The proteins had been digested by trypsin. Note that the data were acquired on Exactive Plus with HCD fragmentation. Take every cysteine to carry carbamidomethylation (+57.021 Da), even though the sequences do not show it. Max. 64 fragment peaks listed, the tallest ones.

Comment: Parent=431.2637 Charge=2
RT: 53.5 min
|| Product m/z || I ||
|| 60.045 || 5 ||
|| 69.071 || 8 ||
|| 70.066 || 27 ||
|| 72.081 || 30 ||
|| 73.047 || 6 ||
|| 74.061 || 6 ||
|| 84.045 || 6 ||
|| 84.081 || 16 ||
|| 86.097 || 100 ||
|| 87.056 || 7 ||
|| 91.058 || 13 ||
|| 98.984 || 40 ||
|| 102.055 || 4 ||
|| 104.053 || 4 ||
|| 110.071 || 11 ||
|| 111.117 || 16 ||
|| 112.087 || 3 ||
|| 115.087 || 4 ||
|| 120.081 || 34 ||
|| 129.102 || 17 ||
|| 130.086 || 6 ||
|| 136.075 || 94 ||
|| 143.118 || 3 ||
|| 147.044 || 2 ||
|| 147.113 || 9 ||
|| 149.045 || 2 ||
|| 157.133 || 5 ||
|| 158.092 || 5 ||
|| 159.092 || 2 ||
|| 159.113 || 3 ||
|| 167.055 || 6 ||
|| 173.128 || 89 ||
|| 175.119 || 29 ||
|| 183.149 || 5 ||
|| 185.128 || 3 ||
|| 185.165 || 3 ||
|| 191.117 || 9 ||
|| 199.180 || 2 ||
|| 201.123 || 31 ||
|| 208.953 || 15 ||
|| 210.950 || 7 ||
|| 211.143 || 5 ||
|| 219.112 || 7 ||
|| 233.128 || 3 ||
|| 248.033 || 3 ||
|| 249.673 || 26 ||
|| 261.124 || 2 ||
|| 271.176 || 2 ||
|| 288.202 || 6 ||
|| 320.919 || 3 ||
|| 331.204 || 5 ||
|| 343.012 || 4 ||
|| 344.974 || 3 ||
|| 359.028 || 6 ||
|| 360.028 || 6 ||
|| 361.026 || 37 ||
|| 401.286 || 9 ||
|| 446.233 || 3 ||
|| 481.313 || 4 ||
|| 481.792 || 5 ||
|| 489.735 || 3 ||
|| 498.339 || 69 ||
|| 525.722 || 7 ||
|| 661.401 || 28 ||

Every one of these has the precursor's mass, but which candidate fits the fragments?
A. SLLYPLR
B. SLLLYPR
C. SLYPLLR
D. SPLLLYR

C, peptide SLYPLLR.

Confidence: 0.99
Assigned peaks: 60.045 is a1+, 70.066 is immonium P, 86.097 is immonium L/I, 112.087 is immonium R-NH3, 136.075 is immonium Y, 158.092 is y1-NH3+, 173.128 is a2+, 175.119 is y1+, 183.149 is int. PL-CO, 201.123 is b2+, 211.143 is int. PL, 233.128 is int. YP-CO, 249.673 is y4++, 261.124 is int. YP, 271.176 is y2-NH3+, 288.202 is y2+, 331.204 is y5++, 401.286 is y3+, 481.313 is y4-NH3+, 498.339 is y4+, 661.401 is y5+